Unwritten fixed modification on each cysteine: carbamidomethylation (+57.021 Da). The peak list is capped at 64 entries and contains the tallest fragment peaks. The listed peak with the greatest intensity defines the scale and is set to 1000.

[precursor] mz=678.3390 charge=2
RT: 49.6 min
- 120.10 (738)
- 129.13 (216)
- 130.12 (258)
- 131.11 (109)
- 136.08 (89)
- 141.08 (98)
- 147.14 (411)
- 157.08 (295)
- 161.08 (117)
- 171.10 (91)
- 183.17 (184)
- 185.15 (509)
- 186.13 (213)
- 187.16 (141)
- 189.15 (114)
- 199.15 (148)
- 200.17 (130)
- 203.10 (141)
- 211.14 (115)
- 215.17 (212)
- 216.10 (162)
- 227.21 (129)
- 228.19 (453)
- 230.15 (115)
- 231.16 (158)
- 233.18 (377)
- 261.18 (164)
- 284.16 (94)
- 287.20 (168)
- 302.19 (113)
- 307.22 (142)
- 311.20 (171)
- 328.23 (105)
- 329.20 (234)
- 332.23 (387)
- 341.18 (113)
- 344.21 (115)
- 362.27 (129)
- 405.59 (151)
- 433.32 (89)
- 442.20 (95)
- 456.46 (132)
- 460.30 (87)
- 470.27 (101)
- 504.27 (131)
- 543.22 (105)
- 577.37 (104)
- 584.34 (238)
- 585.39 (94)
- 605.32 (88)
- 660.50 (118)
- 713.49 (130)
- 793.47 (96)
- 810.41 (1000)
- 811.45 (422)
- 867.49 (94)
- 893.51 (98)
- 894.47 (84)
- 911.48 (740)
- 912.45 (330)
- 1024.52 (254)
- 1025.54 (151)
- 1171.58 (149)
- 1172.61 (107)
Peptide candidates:
  LAFITPENYCK | confident, 99%
Elemental formula: C62H94N14O18S
Monoisotopic mass: 1354.6591 Da
Backbone bonds with an ion: 8 of 10
Protein match: Uncharacterized protein (Tb09.160.3050, Q38F97)
Residues: 133-143
Fragment assignments: 120.10 [immonium F], 129.13 [y1-H2O+], 130.12 [y1-NH3+], 136.08 [immonium Y], 147.14 [y1+], 157.08 [a2+], 185.15 [b2+], 307.22 [y2+], 332.23 [b3+], 456.46 [y7++], 470.27 [y3+], 584.34 [y4+], 585.39 [y4+ isotope], 810.41 [y6+], 811.45 [y6+ isotope], 911.48 [y7+], 912.45 [y7+ isotope], 1024.52 [y8+], 1025.54 [y8+ isotope], 1171.58 [y9+], 1172.61 [y9+ isotope]

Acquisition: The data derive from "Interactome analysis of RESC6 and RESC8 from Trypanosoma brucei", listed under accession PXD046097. The sample comes from Trypanosoma brucei. Experimental condition: strain: procyclic form 29-13; material: mitochondrial extract; extract: streptavidin pulldown of biotinylated proteins; genotype: RESC6-TurboID, RESC14 RNAi. For digestion, trypsin was used. Data were collected with HCD fragmentation on Orbitrap Fusion Lumos. MS2 resolution: low (0.5 m/z tolerance).